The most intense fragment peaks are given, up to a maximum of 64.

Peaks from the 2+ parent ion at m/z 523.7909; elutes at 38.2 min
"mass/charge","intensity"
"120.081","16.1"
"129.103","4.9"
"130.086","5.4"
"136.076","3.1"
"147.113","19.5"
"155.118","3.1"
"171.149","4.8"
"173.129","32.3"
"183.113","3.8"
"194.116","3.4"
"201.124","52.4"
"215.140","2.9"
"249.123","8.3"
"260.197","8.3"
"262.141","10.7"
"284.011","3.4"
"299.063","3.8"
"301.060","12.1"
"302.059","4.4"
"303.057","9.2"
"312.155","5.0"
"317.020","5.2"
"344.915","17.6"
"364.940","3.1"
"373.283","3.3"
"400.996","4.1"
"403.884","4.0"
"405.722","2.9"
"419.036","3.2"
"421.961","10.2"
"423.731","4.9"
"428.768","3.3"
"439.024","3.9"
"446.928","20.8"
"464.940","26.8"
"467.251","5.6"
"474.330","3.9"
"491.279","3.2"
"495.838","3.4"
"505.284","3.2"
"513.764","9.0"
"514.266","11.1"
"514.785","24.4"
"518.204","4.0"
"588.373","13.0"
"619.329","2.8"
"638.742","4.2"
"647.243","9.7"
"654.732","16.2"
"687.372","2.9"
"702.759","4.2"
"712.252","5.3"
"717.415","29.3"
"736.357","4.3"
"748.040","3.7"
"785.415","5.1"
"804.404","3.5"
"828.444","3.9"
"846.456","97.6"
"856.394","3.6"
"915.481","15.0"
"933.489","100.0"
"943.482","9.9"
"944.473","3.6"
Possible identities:
  LSEENTLLK (0.99)
Elemental formula: C45H79N11O17
Calculated monoisotopic mass: 1045.5655 Da
Bonds covered: 8 of 8
Precursor neutral mass: 1045.567 Da
Annotated peaks: 129.103 -> y1-H2O; 130.086 -> y1-NH3; 147.113 -> y1; 173.129 -> a2; 183.113 -> b2-H2O; 201.124 -> b2; 215.140 -> int. TL; 260.197 -> y2; 312.155 -> b3-H2O; 373.283 -> y3; 423.731 -> y7 2+; 467.251 -> y8 2+; 474.330 -> y4; 514.785 -> prec-H2O 2+; 588.373 -> y5; 717.415 -> y6; 828.444 -> y7-H2O; 846.456 -> y7; 915.481 -> y8-H2O; 933.489 -> y8

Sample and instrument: The sample was prepared from Homo sapiens. The sample was digested using trypsin. Fragmentation: HCD.